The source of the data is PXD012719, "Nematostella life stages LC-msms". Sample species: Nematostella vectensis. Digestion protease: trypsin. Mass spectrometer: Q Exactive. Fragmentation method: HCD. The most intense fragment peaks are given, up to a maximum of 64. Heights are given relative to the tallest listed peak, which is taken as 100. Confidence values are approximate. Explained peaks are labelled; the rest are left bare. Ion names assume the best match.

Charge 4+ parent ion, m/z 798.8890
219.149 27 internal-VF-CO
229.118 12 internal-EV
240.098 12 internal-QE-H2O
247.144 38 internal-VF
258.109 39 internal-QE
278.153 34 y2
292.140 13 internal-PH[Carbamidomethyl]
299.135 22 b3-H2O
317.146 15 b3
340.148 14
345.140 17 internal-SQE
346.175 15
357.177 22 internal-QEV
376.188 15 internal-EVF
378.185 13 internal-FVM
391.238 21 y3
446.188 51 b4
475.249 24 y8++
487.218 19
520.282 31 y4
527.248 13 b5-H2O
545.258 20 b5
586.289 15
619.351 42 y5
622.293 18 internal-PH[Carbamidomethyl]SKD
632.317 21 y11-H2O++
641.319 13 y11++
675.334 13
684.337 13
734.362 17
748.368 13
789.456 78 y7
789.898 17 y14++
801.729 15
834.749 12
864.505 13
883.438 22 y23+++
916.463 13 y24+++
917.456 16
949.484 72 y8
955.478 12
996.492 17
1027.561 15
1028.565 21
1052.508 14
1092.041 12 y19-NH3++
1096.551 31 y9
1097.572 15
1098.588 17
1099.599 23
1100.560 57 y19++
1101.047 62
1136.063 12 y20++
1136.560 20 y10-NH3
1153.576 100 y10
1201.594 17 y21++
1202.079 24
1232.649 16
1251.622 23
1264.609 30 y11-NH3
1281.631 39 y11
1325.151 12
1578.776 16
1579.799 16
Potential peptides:
* TSQEVFVMAPH[Carbamidomethyl]SKDPSIQGFC[Carbamidomethyl]GIVEIMK - possible, 40%
* TSQEVFVMAPHSK[Carbamidomethyl]DPSIQGFC[Carbamidomethyl]GIVEIMK - unlikely, 30%